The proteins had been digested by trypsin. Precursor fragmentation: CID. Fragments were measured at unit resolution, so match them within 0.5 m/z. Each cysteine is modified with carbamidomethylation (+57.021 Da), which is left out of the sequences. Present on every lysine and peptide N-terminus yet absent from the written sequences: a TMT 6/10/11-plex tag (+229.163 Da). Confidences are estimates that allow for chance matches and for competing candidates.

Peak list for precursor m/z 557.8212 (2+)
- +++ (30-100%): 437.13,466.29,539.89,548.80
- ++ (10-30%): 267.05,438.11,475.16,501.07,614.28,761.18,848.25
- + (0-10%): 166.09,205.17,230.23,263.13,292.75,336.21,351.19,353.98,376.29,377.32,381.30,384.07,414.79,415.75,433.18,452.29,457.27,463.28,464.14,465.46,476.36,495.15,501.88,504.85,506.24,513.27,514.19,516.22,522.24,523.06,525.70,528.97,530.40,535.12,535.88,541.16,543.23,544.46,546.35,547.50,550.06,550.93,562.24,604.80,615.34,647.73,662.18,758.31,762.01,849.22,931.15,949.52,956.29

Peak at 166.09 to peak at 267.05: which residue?
It works out to 100.96, which fits threonine (T) (residue mass 101.05).

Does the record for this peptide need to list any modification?
None.

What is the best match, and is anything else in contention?
ISAIFSTF
Assignment confidence: fairly high, 95%

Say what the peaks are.
166.09: y1; 267.05: y2; 353.98: y3; 761.18: b5; 848.25: b6; 949.52: b7; 501.07: y4 or b3; 614.28: b4 or y5; 548.80: precursor-H2O^2; 762.01: b5 isotope; 849.22: b6 isotope

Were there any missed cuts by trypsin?
Missed sites: 0.

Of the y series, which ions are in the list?
y1, y2 and y3.